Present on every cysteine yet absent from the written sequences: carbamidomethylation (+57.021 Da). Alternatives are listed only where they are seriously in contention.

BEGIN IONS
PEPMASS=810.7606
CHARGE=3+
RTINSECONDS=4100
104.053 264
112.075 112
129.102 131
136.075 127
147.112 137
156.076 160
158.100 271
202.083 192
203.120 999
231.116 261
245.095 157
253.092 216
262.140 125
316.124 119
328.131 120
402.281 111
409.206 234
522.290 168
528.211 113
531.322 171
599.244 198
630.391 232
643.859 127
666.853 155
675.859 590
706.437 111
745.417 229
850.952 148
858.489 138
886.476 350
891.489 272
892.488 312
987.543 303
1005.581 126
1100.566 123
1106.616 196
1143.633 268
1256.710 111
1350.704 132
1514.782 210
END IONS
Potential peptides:
#1 MVNSNLASVEELK[Formyl]EIDVEVRK (90%)
Modifications: formylation on K13
Chemical formula: C103H176N28O37S
Precursor error: +5.3 ppm
Bond coverage: 13 of 20
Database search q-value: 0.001
Order taken from the database: M1-V2, N3-L6, S8-V9, V19-R20
Matched peaks:
mz,ion
203.120,a2
886.476,y15^2+
987.543,y8
1143.633,y9
104.053,imm M
231.116,b2
630.391,y5
745.417,y6
1514.782,y12
202.083,NS internal
531.322,y4
850.952,y14^2+
858.489,y7
147.112,y1
129.102,y1-18
1100.566,y19^2+
328.131,b3-17
316.124,NSN internal
402.281,y3
1256.710,y10

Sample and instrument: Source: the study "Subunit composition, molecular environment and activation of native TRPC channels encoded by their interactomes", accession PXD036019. Species in the dataset: Mus musculus and Rattus norvegicus. Sample details: material: brain plasma membrane-enriched fraction; genotype: TRPC1 knockout; treatment: affinity purification with anti-TRPC1 antibodies (1A+1B); extract: solubilised in ComplexioLyte CL-91. The sample was digested using trypsin.